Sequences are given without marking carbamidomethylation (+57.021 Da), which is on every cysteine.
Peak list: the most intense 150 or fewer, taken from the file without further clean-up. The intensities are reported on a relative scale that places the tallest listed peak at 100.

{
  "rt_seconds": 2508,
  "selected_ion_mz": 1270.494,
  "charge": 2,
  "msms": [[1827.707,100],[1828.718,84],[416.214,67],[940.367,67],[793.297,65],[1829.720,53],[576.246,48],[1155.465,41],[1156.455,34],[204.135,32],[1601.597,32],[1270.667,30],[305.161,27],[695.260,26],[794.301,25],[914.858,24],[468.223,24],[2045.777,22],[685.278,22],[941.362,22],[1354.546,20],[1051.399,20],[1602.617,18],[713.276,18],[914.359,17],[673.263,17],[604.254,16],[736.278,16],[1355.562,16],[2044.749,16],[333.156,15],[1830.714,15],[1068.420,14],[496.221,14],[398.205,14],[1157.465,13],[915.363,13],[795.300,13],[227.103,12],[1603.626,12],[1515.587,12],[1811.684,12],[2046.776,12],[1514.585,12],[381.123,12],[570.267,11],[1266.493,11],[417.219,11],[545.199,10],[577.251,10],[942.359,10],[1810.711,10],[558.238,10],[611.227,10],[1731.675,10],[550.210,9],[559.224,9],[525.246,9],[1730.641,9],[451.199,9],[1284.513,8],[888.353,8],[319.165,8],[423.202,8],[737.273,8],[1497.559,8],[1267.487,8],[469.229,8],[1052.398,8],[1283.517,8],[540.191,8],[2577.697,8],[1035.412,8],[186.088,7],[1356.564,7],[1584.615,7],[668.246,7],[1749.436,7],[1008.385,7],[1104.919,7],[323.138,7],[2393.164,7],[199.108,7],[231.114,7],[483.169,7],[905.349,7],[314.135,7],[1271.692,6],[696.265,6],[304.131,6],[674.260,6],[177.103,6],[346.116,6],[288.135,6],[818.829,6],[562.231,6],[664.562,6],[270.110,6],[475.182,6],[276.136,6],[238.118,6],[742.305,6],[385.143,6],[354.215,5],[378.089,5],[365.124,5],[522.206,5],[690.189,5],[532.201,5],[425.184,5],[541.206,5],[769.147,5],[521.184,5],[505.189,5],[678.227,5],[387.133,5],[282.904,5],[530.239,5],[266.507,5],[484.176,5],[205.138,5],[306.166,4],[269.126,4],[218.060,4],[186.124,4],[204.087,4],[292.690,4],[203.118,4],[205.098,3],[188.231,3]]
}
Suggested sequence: GAGFYGCPESCAQSQFGCCPDGK
P(correct): 99%
Could also be: n/a
Formula: C104H150N30O37S4; Theoretical neutral mass: 2538.9661 Da; Intensity explained: 71%; Cleavages seen: 18 of 22; Measured neutral mass: 2538.973 Da; Order taken from the database: G1-G3, G6-C7, G22-K23
Fragment matches: y2 (204.135), y3 (319.165), y4 (416.214), y5 (576.246), y6 (736.278), y7 (793.297), y8 (940.367), y9 (1068.420), y10 (1155.465), y11 (1283.517), y12 (1354.546), y13 (1514.585), y14 (1601.597), y15 (1730.641), y16 (1827.707), y16++ (914.359), y18 (2044.749), b3 (186.088), b4 (333.156), b5 (496.221), b7 (713.276), y2-H2O (186.124), y4-H2O (398.205), y5-H2O (558.238), y5-NH3 (559.224), y9-NH3 (1051.399), y11-NH3 (1266.493), y13-NH3 (1497.559), y14-NH3 (1584.615), y16-NH3 (1810.711), y16-H2O++ (905.349), b7-H2O (695.260), b10-H2O (1008.385), a4 (305.161), a5 (468.223), a7 (685.278), int(GF-CO) (177.103), int(PE-CO) (199.108), int(GF) (205.098), int(GC) (218.060), int(PE) (227.103), int(PDG) (270.110), int(QF) (276.136), int(PES) (314.135), int(GCC) (378.089), int(YGC) (381.123), int(CPE) (387.133), int(GFYG) (425.184), int(PESCA) (545.199), int(PESCAQ) (673.263), y2 iso1 (205.138), a4 iso1 (306.166), y4 iso1 (417.219), a5 iso1 (469.229), y5 iso1 (577.251), b7-H2O iso1 (696.265), y7 iso1 (794.301), y7 iso2 (795.300), y16++ iso1 (914.858), y16++ iso2 (915.363), y8 iso1 (941.362), y8 iso2 (942.359), y9-NH3 iso1 (1052.398), y11-NH3 iso1 (1267.487), y11 iso1 (1284.513), y13 iso1 (1515.587), y16 iso1 (1828.718), y16 iso2 (1829.720), y16 iso3 (1830.714)

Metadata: Digest: trypsin. Fragmentation = HCD.